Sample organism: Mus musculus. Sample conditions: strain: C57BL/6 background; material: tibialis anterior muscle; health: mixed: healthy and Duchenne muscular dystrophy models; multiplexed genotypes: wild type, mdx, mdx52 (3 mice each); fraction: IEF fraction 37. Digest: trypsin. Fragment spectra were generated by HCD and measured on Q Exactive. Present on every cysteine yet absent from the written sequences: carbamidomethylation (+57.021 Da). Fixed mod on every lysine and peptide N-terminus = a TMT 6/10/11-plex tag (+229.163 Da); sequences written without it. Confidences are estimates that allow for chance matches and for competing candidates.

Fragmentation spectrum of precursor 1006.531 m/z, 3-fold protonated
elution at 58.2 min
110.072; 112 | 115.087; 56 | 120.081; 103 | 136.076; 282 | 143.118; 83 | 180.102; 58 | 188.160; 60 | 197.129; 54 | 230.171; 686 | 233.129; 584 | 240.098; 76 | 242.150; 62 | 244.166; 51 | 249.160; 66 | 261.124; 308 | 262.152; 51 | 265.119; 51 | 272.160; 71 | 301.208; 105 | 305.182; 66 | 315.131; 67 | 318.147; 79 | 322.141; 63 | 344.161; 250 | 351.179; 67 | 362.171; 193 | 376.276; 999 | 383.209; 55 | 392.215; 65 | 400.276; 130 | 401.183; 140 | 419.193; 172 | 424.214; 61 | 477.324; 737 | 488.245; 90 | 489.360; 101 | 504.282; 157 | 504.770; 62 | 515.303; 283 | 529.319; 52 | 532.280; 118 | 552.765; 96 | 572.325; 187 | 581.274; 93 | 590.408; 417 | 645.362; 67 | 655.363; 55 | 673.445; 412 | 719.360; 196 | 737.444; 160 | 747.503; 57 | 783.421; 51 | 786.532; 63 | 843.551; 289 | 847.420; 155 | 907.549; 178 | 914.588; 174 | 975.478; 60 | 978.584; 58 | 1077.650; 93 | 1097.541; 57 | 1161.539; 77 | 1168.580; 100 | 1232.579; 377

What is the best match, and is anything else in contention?
AVDGM[+15.9949]QQEGAPYTGILYAGIM[+15.9949]LTK
Match confidence: almost certain

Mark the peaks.
y1 376.276
y2 477.324
y3 590.408
y4 737.444
y6 907.549
y7 978.584
b1 301.208
b2 400.276
b3 515.303
b4 572.325
b5 719.360
b6 847.420
b7 975.478
b9 1161.539
b10 1232.579
y4-CH4SO 673.445
y5-CH4SO 786.532
y6-CH4SO 843.551
y7-CH4SO 914.588
y8-CH4SO 1077.650
b5-CH4SO 655.363
b6-CH4SO 783.421
b9-CH4SO 1097.541
b10-CH4SO 1168.580
int PY-CO 233.129
int AGI 242.150
int PY 261.124
int YT 265.119
int TGI 272.160
int QEG 315.131
int GIM[+15.9949] 318.147
int YTG 322.141
int PYT-H2O 344.161
int PYT 362.171
int PYTG 419.193
int PYTGI 532.280
int PYTGIL 645.362
immonium Y 136.076
intact tag 230.171

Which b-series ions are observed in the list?
b1, b2, b3, b4, b5, b6, b7, b9 and b10.